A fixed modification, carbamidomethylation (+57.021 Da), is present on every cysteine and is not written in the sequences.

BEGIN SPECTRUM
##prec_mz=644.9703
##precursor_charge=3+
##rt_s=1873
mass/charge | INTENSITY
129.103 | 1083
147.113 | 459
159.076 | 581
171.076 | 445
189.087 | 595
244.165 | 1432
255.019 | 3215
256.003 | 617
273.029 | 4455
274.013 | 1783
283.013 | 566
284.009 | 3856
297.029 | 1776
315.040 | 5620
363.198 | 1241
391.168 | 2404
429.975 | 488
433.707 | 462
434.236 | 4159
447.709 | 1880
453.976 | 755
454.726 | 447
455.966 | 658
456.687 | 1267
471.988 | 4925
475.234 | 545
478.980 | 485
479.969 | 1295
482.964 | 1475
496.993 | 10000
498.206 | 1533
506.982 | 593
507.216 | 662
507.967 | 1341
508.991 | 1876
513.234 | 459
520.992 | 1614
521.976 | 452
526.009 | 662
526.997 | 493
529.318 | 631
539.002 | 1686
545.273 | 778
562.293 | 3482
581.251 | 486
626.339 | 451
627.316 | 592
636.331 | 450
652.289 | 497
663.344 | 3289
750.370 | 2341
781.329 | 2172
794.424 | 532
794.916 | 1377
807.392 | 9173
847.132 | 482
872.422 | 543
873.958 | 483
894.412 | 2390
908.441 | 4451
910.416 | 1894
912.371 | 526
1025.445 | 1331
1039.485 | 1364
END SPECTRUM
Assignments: 363.198 = y3, 434.236 = y4, 447.709 = b8++, 454.726 = y9++, 513.234 = b9++, 545.273 = b5-H2O, 562.293 = y5, 581.251 = internal-PQSHM, 652.289 = internal-PQSHMA, 663.344 = y6, 750.370 = y7, 807.392 = y8, 894.412 = b8, 908.441 = y9, 910.416 = y17++, 1025.445 = b9, 1039.485 = y10
Shortlist:
1. IPQSHMAEMTGSTQASTR [0.99]
Mods: none
Bond coverage: 9 of 17
From protein: Fanconi anemia group M protein (FANCM, Q8IYD8)
Location: 160-177
Taxon: Homo sapiens
Neutral mass: 1931.889 Da
Order not shown by the fragments: P2-E8, S16-R18

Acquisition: The sample analysed here came from Homo sapiens. How were the ions fragmented? By HCD.